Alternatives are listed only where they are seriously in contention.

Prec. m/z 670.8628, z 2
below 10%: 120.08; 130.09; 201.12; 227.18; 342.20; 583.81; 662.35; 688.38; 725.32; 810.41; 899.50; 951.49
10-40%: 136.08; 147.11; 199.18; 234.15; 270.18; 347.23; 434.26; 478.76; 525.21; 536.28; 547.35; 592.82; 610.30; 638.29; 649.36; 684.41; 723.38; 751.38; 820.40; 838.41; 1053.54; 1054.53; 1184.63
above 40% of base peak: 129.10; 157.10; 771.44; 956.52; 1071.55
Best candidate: unknown
Measured neutral mass: 1339.711 Da

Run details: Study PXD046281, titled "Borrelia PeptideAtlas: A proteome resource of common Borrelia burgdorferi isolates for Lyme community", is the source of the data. This one is from Borreliella burgdorferi. Recorded for this sample: run type: fraction series; strain: B31-5A4; extract: total proteome, high pH reversed-phase fractionation; fraction: fraction 3.